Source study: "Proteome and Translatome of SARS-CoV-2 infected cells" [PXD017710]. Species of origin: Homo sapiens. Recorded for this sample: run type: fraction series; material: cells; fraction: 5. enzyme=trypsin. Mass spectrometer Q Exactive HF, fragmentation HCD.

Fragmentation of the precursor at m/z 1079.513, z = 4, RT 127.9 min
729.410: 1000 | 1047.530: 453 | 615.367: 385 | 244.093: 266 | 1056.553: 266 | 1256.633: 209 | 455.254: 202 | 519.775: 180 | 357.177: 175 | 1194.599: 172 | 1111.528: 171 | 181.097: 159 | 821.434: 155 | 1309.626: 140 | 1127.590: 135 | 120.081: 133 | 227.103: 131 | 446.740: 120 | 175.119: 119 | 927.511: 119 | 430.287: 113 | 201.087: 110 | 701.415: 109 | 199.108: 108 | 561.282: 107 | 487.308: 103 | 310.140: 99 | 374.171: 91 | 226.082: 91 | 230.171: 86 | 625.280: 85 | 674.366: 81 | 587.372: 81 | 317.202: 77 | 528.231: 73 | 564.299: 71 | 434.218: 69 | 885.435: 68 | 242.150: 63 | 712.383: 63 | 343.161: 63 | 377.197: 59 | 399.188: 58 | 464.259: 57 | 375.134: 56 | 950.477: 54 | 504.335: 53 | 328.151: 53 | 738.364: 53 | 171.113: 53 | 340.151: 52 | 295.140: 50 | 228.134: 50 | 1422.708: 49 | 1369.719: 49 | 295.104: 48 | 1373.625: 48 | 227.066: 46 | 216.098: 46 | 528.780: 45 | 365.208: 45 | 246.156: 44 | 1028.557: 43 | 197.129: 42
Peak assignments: 175.119 y1; 246.156 y2; 377.197 y3; 625.280 y5; 738.364 y6; 885.435 y7; 1111.528 y9; 1373.625 y11; 317.202 b1; 430.287 b2; 487.308 b3; 615.367 b4; 729.410 b5; 927.511 b7; 1056.553 b8; 1127.590 b9; 1256.633 b10; 1369.719 b11; 561.282 y5-CH4SO; 674.366 y6-CH4SO; 821.434 y7-CH4SO; 434.218 y7-H2O++; 950.477 y8-CH4SO; 1047.530 y9-CH4SO; 1194.599 y10-CH4SO; 1309.626 y11-CH4SO; 1422.708 y12-CH4SO; 712.383 b5-NH3; 587.372 a4; 701.415 a5; 1028.557 a8; 171.113 int LG; 181.097 int PT-H2O; 199.108 int PT; 201.087 int EA; 216.098 int QD-CO; 227.103 int PE; 228.134 int IN; 242.150 int LQ; 244.093 int QD; 310.140 int PTE-H2O; 328.151 int PTE; 343.161 int NEV; 357.177 int LQD; 374.171 int FPE; 375.134 int QDM; 399.188 int PTEA; 528.231 int PTEAE; 120.081 Imm-F; 230.171 tag ion
Putative peptide: (+229.16)-SLGQNPTEAELQDMINEVDADGNGTIDFPEFLTM(+15.99)MAR, strong; or (+229.16)-SLGQNPTEAELQDMINEVDADGNGTIDFPEFLTMM(+15.99)AR, very weak
Mods: a TMT 6/10/11-plex tag on the N-terminus and oxidation on M34; Molecular formula: C180[13C]4H289N46[15N]O66S3; Theoretical neutral mass: 4313.9969 Da; Bond coverage: 18 of 36; Protein match: Calmodulin-1 (CALM1, P0DP23); Position in protein: 39-75; Taxon: Homo sapiens; Measured neutral mass: 4314.023 Da; Order not shown by the fragments: P6-T7, Q12-I26, D27-F28, P29-E30, T33-M34